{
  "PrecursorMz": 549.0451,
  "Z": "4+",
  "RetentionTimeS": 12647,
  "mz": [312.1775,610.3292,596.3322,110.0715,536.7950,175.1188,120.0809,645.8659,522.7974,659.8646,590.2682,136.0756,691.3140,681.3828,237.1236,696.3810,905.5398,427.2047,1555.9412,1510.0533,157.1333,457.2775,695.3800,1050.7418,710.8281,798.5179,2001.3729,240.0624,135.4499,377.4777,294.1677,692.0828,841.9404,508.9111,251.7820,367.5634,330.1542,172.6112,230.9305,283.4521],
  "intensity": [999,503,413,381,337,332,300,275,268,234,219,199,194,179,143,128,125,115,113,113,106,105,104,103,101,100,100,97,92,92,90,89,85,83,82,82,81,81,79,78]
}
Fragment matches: {"y(1)": 175.1188, "y(2)": 312.1775, "y(3)": 427.2047, "y(4)": 590.2682, "y(5)": 691.3140, "b(7)++": 536.7950, "b(8)++": 610.3292, "b(9)++": 659.8646, "b(10)++": 695.3800, "y(2)-H2O": 294.1677, "imm. H": 110.0715, "imm. F": 120.0809, "imm. Y": 136.0756}
Proposed peptide: (+229.16)-VEVRPMMFVALTYDHR
Estimated confidence: very strong
Alternative assignments: none close
Elemental formula: C96[13C]4H158N25[15N]O25S2; Calculated mass: 2192.1437 Da; Error: +3.4 ppm; Matched intensity: 54%; Bonds covered: 9 of 15; Protein: Dihydrolipoyllysine-residue succinyltransferase component of 2-oxoglutarate dehydrogenase complex, mitochondrial (DLST, G1T9T5); Location: 483-498; Order not shown by the fragments: V1-M7

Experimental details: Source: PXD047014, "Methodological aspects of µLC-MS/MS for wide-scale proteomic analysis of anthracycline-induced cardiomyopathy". The sample is from Oryctolagus cuniculus. Sample conditions: strain: New Zealand White; material: left ventricular myocardium; tmt channels: daunorubicin-treated and saline control, 3 animals each. Enzyme used for proteolysis: trypsin. Spectra were recorded on Q Exactive using HCD fragmentation.